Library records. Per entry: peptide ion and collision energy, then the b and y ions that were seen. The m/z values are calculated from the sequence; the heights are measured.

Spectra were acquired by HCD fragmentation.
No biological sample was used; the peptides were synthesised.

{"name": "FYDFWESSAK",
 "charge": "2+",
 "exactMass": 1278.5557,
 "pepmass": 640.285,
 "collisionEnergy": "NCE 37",
 "m_z": [147.113, 218.150, 261.132, 305.182, 311.139, 392.214, 426.166, 521.257, 573.234, 707.336, 759.314, 854.404, 969.431, 1132.495],
 "height": [26.4, 27.4, 0.6, 44.6, 25.7, 100.0, 46.5, 53.4, 0.5, 42.0, 1.1, 26.7, 44.0, 10.1],
 "assignment": ["y1", "y2", "y5++", "y3", "b2", "y4", "b3", "y5", "b4", "y6", "b5", "y7", "y8", "y9"]}

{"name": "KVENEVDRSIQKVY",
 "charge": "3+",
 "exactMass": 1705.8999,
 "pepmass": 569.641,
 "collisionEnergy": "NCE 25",
 "m_z": [182.081, 281.150, 447.264, 585.809, 649.839, 675.854, 699.367, 713.886, 740.376, 763.420, 789.910],
 "height": [79.1, 17.2, 12.3, 20.0, 55.2, 13.6, 19.3, 100.0, 52.5, 36.3, 49.8],
 "assignment": ["y1", "y2", "y7++", "b10++", "b11++", "y11++", "b6", "b12++", "y12++", "b13++", "y13++"]}

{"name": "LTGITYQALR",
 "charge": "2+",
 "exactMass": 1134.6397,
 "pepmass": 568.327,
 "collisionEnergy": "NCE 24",
 "m_z": [175.119, 215.139, 272.160, 288.203, 325.685, 359.240, 376.208, 385.245, 432.751, 461.261, 486.292, 487.299, 511.785, 649.356, 650.362, 751.410, 777.414, 848.451, 864.494, 921.515, 961.535, 1022.563],
 "height": [6.1, 45.3, 16.5, 4.5, 0.3, 8.2, 4.5, 15.3, 2.2, 3.4, 4.7, 14.7, 14.7, 1.4, 29.9, 100.0, 1.2, 1.2, 7.9, 81.4, 1.0, 13.5],
 "assignment": ["y1", "b2", "b3", "y2", "y5++", "y3", "y6++", "b4", "y7++", "y8++", "b5", "y4", "y9++", "b6", "y5", "y6", "b7", "b8", "y7", "y8", "b9", "y9"]}

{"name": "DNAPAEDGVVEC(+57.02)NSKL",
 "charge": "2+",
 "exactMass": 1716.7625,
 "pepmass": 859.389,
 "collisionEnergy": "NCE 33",
 "m_z": [132.102, 230.077, 260.197, 301.114, 347.229, 398.167, 461.272, 469.204, 598.247, 621.302, 709.335, 744.854, 750.345, 849.413, 869.364, 948.482, 1005.503, 1120.530, 1249.573, 1320.610, 1417.663],
 "height": [1.4, 100.0, 12.9, 23.6, 9.2, 4.3, 9.9, 3.8, 2.4, 29.2, 33.3, 4.0, 29.4, 29.3, 2.4, 5.6, 20.3, 15.5, 12.5, 9.2, 13.0],
 "assignment": ["y1", "b2", "y2", "b3", "y3", "b4", "y4", "b5", "b6", "y5", "y13++", "y14++", "y6", "y7", "b9", "y8", "y9", "y10", "y11", "y12", "y13"]}

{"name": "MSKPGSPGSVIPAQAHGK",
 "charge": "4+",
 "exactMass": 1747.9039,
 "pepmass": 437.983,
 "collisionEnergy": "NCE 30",
 "m_z": [147.113, 204.134, 219.080, 306.167, 341.193, 343.171, 347.175, 354.693, 371.681, 387.884, 411.235, 412.230, 415.197, 464.731, 540.289, 588.281, 611.326, 701.875, 708.379, 742.355, 821.463, 829.387, 928.456],
 "height": [0.9, 7.5, 3.5, 1.0, 22.3, 1.3, 2.5, 61.5, 1.5, 3.8, 6.5, 11.3, 5.4, 3.1, 14.3, 5.8, 27.6, 3.7, 100.0, 1.4, 5.4, 12.1, 8.9],
 "assignment": ["y1", "y2", "b2", "y6++", "y3", "b7++", "b3", "y7++", "b8++", "y12+++", "y8++", "y4", "b9++", "b10++", "y5", "b6", "y6", "y15++", "y7", "b8", "y8", "b9", "b10"]}

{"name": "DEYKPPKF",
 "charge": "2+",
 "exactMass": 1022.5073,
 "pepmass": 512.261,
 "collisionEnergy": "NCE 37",
 "m_z": [166.086, 245.077, 294.181, 308.694, 390.226, 391.234, 408.140, 429.721, 488.287, 536.235, 616.382, 633.288, 730.341, 779.445, 858.436, 908.488],
 "height": [16.6, 26.7, 8.3, 0.6, 1.5, 14.7, 2.1, 0.3, 100.0, 0.8, 11.7, 7.4, 0.9, 7.4, 0.4, 0.5],
 "assignment": ["y1", "b2", "y2", "y5++", "y6++", "y3", "b3", "b7++", "y4", "b4", "y5", "b5", "b6", "y6", "b7", "y7"]}

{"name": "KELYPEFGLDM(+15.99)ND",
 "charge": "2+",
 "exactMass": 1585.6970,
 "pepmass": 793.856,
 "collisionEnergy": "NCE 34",
 "m_z": [134.045, 248.088, 258.145, 371.229, 395.123, 482.742, 510.150, 534.292, 596.798, 623.234, 680.256, 760.388, 827.324, 907.456, 964.477, 1053.419, 1077.562, 1192.589, 1216.483],
 "height": [3.9, 40.6, 60.0, 40.2, 26.7, 1.9, 11.9, 100.0, 1.0, 3.5, 5.1, 18.5, 10.2, 11.4, 14.9, 18.3, 8.1, 14.8, 1.8],
 "assignment": ["y1", "y2", "b2", "b3", "y3", "b8++", "y4", "b4", "b10++", "y5", "y6", "b6", "y7", "b7", "b8", "y9", "b9", "b10", "y10"]}